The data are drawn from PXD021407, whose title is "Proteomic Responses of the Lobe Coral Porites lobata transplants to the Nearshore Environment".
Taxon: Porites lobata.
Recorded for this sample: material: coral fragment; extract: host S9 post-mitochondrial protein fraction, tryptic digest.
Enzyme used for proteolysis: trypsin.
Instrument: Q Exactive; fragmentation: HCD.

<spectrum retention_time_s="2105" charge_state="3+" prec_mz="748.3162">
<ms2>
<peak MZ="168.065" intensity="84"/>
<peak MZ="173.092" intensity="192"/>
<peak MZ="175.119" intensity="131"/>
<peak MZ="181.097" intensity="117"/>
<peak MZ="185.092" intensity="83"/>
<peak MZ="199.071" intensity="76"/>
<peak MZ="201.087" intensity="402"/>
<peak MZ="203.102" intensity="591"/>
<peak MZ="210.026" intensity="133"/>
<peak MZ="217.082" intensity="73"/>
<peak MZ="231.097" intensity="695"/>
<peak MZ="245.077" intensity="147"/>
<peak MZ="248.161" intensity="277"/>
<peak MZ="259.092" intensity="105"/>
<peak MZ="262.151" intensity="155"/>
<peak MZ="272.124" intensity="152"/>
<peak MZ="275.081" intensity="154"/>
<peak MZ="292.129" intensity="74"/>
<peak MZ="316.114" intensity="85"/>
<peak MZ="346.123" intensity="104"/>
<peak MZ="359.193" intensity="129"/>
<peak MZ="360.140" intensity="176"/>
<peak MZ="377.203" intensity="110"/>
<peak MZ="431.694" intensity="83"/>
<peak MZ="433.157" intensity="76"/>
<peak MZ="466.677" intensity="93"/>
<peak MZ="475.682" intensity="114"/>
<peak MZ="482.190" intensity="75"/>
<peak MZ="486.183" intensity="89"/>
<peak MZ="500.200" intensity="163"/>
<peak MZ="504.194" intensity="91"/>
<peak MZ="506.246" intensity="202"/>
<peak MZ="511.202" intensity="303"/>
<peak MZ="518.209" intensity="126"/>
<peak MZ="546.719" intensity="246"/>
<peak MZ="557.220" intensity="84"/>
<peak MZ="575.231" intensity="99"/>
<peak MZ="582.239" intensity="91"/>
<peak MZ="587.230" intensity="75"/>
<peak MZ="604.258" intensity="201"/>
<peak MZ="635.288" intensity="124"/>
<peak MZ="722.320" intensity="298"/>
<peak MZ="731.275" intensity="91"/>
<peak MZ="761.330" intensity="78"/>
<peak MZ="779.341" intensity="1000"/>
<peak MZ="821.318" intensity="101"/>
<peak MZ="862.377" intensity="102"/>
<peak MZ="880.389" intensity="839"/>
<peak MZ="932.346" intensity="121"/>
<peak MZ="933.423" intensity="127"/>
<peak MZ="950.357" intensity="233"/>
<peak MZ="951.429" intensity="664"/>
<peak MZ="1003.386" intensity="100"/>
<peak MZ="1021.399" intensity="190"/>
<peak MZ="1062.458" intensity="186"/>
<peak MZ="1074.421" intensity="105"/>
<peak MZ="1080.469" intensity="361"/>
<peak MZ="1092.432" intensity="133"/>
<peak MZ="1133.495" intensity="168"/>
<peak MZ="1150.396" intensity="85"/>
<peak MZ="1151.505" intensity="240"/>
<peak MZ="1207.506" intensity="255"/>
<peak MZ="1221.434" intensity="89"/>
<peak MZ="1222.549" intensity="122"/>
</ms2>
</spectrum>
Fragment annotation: 248.16 (y2), 377.20 (y3), 506.25 (y4), 635.29 (y5), 722.32 (y6), 779.34 (y7), 880.39 (y8), 951.43 (y9), 1080.47 (y10), 1151.51 (y11), 1222.55 (y12), 231.10 (b2), 360.14 (b3), 518.21 (b5), 821.32 (b8), 950.36 (b9), 1021.40 (b10), 1092.43 (b11), 359.19 (y3-H2O), 761.33 (y7-H2O), 862.38 (y8-H2O), 431.69 (y8-H2O++), 933.42 (y9-H2O), 1062.46 (y10-H2O), 1133.50 (y11-H2O), 500.20 (b5-H2O), 587.23 (b6-H2O), 932.35 (b9-H2O), 1003.39 (b10-H2O), 1074.42 (b11-H2O), 203.10 (a2), 173.09 (int. AT), 199.07 (int. ES-H2O), 201.09 (int. EA), 217.08 (int. ES), 245.08 (int. DE), 259.09 (int. EE), 272.12 (int. EAA), 316.11 (int. DEA), 346.12 (int. EES), 433.16 (int. STDE)
Peptide candidates: {"TEESASTDEAAAEATGSEEETK": "99%"}
Modifications: none | Formula: C87H139N23O46 | Error: +1.0 ppm | Backbone bonds with an ion: 16 of 21 | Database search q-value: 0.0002 | Protein match: Histidine kinase/HSP90-like ATPase domain-containing protein (PLOB_00026159, A0ABN8NRC1) | Position in protein: 864-885 | Organism: Porites lobata | Precursor neutral mass: 2241.927 Da | Residues the ladder does not order: T1-E2, S4-A5, S6-D8, T21-K22